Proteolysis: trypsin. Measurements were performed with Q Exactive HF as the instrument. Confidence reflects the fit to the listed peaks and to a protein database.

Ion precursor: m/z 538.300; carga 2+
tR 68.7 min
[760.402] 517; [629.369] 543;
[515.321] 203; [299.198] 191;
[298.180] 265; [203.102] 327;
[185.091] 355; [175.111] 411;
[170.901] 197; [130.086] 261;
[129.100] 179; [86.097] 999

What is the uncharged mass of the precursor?
A neutral mass of 1074.585 Da follows from (m/z − 1.00728) × 2.

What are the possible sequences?
TTIMNLINR (prob. 99%)

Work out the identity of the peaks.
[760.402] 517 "y6"; [629.369] 543 "y5";
[515.321] 203 "y4"; [299.198] 191 "none";
[298.180] 265 "b3-H2O"; [203.102] 327 "b2";
[185.091] 355 "b2-H2O"; [175.111] 411 "a2";
[170.901] 197 "none"; [130.086] 261 "none";
[129.100] 179 "none"; [86.097] 999 "immonium L/I"